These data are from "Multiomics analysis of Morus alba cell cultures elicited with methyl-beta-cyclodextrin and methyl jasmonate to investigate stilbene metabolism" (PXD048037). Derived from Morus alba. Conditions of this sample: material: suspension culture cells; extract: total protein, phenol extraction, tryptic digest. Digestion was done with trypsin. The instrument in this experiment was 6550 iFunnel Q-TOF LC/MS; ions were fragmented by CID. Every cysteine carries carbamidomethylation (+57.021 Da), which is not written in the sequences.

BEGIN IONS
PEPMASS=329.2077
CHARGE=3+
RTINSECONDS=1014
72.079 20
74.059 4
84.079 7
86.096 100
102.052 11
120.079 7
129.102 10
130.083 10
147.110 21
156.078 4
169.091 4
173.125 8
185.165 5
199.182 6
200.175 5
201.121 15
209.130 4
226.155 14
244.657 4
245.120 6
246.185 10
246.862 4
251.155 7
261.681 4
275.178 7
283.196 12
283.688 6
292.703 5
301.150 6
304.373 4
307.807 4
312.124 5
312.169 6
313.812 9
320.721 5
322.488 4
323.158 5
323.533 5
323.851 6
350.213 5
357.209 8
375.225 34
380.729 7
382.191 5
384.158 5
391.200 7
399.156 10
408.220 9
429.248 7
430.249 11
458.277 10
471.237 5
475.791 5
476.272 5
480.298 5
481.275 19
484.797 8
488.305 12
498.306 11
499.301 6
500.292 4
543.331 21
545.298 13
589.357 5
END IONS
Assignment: KPK[Carbamyl]TIEVK [fair] / K[Carbamyl]PKTIEVK [speculative]
Positional isomers that this scan does not fully resolve.
Precursor neutral mass: 984.601 Da
Matched peaks (top candidate):
147.110,y1 +K
74.059,y1 2+
246.185,y2 +V
375.225,y3 +E
488.305,y4 +I
244.657,y4 2+
589.357,y5 +T
380.729,y6 2+ +K[Carbamyl]
226.155,b2 +KP
498.306,b4 +K[Carbamyl]T
129.102,y1-H2O
357.209,y3-H2O
209.130,b2-NH3
480.298,b4-H2O
481.275,b4-NH3
323.533,parent-NH3 3+
72.079,imm V
86.096,imm L/I